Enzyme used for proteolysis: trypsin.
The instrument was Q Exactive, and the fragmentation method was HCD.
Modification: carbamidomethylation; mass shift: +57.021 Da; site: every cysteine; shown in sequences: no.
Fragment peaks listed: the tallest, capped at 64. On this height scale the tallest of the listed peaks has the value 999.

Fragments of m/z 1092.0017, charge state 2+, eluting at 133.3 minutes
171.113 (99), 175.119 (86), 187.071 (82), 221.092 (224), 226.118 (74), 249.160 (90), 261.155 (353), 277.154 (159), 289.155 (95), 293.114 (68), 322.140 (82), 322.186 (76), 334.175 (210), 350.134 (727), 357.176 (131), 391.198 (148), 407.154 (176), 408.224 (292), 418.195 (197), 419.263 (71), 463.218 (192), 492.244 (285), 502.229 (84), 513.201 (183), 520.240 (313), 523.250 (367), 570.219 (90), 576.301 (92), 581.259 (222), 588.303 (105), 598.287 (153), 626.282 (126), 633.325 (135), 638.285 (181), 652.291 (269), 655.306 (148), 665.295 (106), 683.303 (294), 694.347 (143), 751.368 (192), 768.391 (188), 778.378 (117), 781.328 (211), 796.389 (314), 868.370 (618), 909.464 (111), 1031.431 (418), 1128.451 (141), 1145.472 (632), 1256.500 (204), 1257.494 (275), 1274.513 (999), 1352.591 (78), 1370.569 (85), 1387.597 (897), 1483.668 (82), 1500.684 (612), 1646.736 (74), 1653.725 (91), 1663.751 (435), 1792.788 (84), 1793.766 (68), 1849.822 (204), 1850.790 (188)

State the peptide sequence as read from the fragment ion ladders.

The precursor sits at m/z 1092.0017 with charge 2+, so the neutral mass is 2181.989 Da.

Reading the y ions from the C-terminus, with water plus a proton (19.018) as the start:
y2 261.155: +242.137 = a gap that may be E + L/I, or K + N (this step gives no order)
y3 408.224: +147.069 = F
y4 523.250: +115.026 = D
y5 652.291: +129.041 = E
y6 781.328: +129.037 = E
y7 868.370: +87.042 = S
y8 1031.431: +163.061 = Y
y9 1145.472: +114.041 = N
y10 1274.513: +129.041 = E
y11 1387.597: +113.084 = L/I
y12 1500.684: +113.087 = L/I
y13 1663.751: +163.067 = Y
y14 1792.788: +129.037 = E
y15 1849.822: +57.034 = G
Delta (MH+ - last y): 333.17 = an open gap

b fragments, read from the N-terminus, starting with one proton (1.007):
b2 171.113: +170.106 = a gap that may be A + V, or G + L/I (this step gives no order)
b3 334.175: +163.062 = Y
b4 391.198: +57.023 = G
b5 520.240: +129.042 = E
b6 683.303: +163.063 = Y
b7 796.389: +113.086 = L/I
b8 909.464: +113.075 = L/I

Sequence with mass gaps: <gap 170.106>YGEYLLENYSEEDF<gap 242.137>. L is written for L/I.

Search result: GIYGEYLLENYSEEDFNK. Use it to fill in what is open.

The gap of 170.106 is GI, calculated 170.106.
The gap of 242.137 is NK, calculated 242.138.
Calculated mass 2181.974 Da; observed 2181.989 Da.

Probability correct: 90%
Marked peaks: b_2+ = 171.11, int(GE) = 187.07, int(YG) = 221.09, int(IY-CO) = 249.16, y_2+ = 261.16, int(IY) = 277.15, int(EY) = 293.11, b_3+ = 334.18, int(YGE) = 350.13, int(LEN) = 357.18, b_4+ = 391.20, int(ENY) = 407.15, y_3+ = 408.22, int(IYGE) = 463.22, a_5+ = 492.24, b_5-H2O+ = 502.23, int(YGEY) = 513.20, b_5+ = 520.24, y_4+ = 523.25, y_5+ = 652.29, a_6+ = 655.31, b_6-H2O+ = 665.30, b_6+ = 683.30, a_7+ = 768.39, b_7-H2O+ = 778.38, y_6+ = 781.33, b_7+ = 796.39, y_7+ = 868.37, b_8+ = 909.46, y_8+ = 1031.43, y_9-NH3+ = 1128.45, y_9+ = 1145.47, y_10-H2O+ = 1256.50, y_10-NH3+ = 1257.49, y_10+ = 1274.51, y_11-NH3+ = 1370.57, y_11+ = 1387.60, y_12-NH3+ = 1483.67, y_12+ = 1500.68, y_13-NH3+ = 1646.74, y_13+ = 1663.75, y_14+ = 1792.79, y_15+ = 1849.82